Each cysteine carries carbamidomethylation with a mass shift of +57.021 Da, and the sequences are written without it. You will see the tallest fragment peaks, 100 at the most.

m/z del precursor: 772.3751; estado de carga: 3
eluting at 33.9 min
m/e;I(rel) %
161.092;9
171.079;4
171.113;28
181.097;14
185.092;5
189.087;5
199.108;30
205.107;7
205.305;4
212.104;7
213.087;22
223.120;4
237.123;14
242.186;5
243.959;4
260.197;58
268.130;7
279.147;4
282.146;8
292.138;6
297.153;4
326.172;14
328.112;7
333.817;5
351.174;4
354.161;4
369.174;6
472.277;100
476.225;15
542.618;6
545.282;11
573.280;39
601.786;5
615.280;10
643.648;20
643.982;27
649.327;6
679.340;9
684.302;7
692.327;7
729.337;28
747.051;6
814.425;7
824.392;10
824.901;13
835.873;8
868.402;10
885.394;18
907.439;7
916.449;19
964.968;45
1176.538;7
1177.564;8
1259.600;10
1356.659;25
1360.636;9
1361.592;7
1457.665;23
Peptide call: STPTPPSPGHPNTTENLDPDLK - 0.90
PTMs: none | Chemical formula: C99H155N27O37 | Calculated mass: 2314.1077 Da | Mass error: -1.8 ppm | Matched intensity: 65% | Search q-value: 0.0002 | Precursor neutral mass: 2314.103 Da | Order not shown by the fragments: S1-T2, P3-T4, P6-S7, P8-H10, T13-E15, N16-D18, P19-D20, L21-K22
What each peak is:
m/z 260.20: y(2)
m/z 472.28: y(4)
m/z 814.43: y(7)
m/z 573.28: y(10)²⁺
m/z 1259.60: y(11)
m/z 1356.66: y(12)
m/z 824.39: y(15)²⁺
m/z 916.45: y(17)²⁺
m/z 964.97: y(18)²⁺
m/z 189.09: b(2)
m/z 242.19: y(2)-H2O
m/z 907.44: y(17)-H2O²⁺
m/z 171.08: b(2)-H2O
m/z 268.13: b(3)-H2O
m/z 369.17: b(4)-H2O
m/z 161.09: a(2)
m/z 171.11: internal TP-CO
m/z 181.10: internal TP-H2O
m/z 185.09: internal PS
m/z 199.11: internal TP
m/z 212.10: internal PN
m/z 213.09: internal DP
m/z 282.15: internal PPS
m/z 292.14: internal PGH
m/z 326.17: internal LDP
m/z 328.11: internal DPD
m/z 476.23: internal PSPGH
m/z 824.90: y(15)²⁺+i

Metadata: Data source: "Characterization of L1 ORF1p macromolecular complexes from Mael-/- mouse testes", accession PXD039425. Organism: Mus musculus. Experimental condition: strain: C57BL/6; material: testis extract; genotype: Mael knockout; time: 3 months of age; treatment: anti-ORF1p immunoprecipitation; rnase treatment: RNase A, T1 and I. Digestion protease: trypsin. Fragmentation: HCD; instrument: Q Exactive.